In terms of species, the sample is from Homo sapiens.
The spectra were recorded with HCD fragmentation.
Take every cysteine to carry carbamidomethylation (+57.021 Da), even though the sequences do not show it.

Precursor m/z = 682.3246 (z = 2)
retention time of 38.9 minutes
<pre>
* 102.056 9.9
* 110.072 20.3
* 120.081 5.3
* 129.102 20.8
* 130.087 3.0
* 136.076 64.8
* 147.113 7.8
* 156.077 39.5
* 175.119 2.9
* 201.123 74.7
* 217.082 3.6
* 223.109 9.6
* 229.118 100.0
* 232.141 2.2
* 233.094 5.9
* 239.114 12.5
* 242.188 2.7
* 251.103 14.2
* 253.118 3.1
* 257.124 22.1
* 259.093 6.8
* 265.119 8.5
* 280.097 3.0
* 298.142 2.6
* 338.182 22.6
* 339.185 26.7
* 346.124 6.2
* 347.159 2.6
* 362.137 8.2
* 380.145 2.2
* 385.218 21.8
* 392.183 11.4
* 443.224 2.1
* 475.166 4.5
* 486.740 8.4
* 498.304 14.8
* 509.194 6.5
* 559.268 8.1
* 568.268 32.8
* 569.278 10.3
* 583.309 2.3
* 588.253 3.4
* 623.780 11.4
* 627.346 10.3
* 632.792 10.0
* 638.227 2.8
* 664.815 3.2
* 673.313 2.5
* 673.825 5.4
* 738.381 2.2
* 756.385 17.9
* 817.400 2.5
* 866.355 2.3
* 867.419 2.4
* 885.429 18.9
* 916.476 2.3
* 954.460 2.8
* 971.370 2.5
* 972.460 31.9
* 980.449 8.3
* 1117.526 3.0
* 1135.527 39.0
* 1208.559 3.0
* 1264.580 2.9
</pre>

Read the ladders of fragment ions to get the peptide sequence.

Precursor m/z = 682.3246, charge = 2+, neutral mass = 1362.635 Da.

y ions in order from the C-terminus, measured from water plus a proton (19.018):
y1 156.077: +137.059 = H
y2 257.124: +101.047 = T
y3 385.218: +128.094 = K
y4 498.304: +113.086 = L/I
y5 627.346: +129.042 = E
y6 756.385: +129.039 = E
y7 885.429: +129.044 = E
y8 972.460: +87.031 = S
y9 1135.527: +163.067 = Y
y10 1264.580: +129.053 = E
How far from the last y ion to MH+? 99.06 = V

Take a proton (1.007) as the start and read the b series from the N-terminus:
b2 229.118: +228.111 = perhaps D + L/I, or E + V, or M + P (order unknown)
b3 392.183: +163.065 = Y
b(n) 866.355: +474.172 = a gap, left open

The matched peptide is VEYSEEELKTH, calculated mass 1362.630 Da. These steps cannot tell L from I.

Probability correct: 99%
Peak labels:
102.056 immonium E
110.072 immonium H
136.076 immonium Y
156.077 y1
201.123 a2
217.082 SE internal
223.109 YS-CO internal
229.118 b2
233.094 YS-H2O internal
239.114 y2-H2O
242.188 LK internal
251.103 YS internal
257.124 y2
259.093 EE internal
346.124 SEE internal
362.137 EYS-H2O internal
380.145 EYS internal
385.218 y3
392.183 b3
443.224 y7²⁺
475.166 SEEE internal
486.740 y8²⁺
498.304 y4
559.268 y9-H2O²⁺
568.268 y9²⁺
623.780 y10-H2O²⁺
627.346 y5
632.792 y10²⁺
673.313 precursor-H2O²⁺
738.381 y6-H2O
756.385 y6
866.355 b7
867.419 y7-H2O
885.429 y7
954.460 y8-H2O
972.460 y8
1117.526 y9-H2O
1135.527 y9
1208.559 b10
1264.580 y10